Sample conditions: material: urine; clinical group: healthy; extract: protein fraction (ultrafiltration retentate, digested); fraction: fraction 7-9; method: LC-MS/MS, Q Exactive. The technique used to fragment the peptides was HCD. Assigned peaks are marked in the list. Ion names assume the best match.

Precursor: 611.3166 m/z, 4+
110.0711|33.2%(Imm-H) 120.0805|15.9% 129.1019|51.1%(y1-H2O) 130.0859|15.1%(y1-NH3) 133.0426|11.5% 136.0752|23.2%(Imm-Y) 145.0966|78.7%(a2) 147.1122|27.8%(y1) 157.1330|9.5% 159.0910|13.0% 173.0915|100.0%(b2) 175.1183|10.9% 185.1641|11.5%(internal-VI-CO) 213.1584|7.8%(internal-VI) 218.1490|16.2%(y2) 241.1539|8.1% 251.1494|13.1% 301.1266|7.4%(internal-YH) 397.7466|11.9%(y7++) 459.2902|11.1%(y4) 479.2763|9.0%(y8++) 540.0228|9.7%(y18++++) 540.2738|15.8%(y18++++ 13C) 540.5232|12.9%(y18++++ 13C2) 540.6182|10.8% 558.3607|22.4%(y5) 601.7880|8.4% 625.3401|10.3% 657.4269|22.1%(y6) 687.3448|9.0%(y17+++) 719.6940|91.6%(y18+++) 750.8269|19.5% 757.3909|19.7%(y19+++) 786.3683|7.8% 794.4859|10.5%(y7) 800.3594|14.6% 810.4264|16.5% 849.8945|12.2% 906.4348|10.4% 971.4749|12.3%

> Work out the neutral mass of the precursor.
The value is 2441.237 Da, the product of (m/z − 1.00728) and 4.

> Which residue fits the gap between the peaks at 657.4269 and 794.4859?
gap=137.0590; residue=histidine (H); residue mass=137.0589

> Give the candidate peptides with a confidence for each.
TALPNMDREAKEEYHVVIQAK
Probability: 99%